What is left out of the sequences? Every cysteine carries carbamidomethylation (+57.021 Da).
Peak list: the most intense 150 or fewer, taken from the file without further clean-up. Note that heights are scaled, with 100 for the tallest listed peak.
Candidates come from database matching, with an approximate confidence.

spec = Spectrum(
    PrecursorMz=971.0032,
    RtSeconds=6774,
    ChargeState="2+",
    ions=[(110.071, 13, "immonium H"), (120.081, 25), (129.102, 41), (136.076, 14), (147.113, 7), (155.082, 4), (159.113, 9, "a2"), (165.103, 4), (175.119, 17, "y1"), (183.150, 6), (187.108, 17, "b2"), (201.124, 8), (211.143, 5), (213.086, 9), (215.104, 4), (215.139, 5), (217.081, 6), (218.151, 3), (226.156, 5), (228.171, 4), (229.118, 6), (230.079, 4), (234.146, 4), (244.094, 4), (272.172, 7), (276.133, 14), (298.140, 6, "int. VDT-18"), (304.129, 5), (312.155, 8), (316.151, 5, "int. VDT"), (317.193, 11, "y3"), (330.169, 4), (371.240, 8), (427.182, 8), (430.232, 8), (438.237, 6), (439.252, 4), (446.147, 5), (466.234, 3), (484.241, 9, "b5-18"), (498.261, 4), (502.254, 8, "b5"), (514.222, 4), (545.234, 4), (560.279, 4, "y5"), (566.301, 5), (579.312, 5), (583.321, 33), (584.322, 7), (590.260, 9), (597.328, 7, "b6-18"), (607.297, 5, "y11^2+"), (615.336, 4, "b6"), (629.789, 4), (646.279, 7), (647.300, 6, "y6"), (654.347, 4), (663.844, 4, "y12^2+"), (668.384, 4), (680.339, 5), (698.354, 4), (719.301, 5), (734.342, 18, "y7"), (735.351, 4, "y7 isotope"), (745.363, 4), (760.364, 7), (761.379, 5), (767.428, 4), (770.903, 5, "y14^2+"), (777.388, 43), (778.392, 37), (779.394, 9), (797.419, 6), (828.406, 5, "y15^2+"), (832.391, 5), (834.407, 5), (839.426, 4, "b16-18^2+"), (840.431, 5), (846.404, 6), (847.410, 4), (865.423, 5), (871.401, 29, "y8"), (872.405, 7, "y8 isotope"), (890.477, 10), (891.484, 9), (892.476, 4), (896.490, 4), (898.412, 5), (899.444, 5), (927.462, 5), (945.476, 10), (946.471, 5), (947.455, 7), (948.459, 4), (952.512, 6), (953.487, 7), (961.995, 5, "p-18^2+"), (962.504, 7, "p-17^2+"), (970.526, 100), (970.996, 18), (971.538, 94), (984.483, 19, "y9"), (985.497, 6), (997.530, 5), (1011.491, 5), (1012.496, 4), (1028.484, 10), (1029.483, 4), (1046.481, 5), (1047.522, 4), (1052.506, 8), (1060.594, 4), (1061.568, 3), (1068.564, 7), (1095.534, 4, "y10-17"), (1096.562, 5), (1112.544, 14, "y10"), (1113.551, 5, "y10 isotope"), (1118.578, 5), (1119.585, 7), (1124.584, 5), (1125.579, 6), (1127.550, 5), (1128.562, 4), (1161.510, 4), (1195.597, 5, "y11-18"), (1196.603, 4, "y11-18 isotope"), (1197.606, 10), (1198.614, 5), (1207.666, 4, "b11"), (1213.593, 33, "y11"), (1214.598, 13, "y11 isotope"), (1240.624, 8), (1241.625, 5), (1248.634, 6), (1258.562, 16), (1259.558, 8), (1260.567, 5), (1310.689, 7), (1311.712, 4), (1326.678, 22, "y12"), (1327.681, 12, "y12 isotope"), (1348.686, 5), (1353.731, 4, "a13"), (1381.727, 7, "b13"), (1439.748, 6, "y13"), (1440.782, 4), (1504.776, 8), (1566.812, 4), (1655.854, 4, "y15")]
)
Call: SVVDTLLTQLHSSQDAAR
Estimated probability: 99%
Also possible: none
PTMs: none
Calculated mass: 1939.9963 Da
From protein: Integrator complex subunit 7 (Ints7, Q7TQK1)
Location: 429-446
Protein's organism: Mus musculus
Precursor neutral mass: 1939.992 Da
Order not fixed by the main ion series: S1-V2, Q14-D15

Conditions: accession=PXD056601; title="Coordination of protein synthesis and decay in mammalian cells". This one is from Mus musculus. The proteins were cleaved with trypsin. Measured on Orbitrap Exploris 480 (HCD).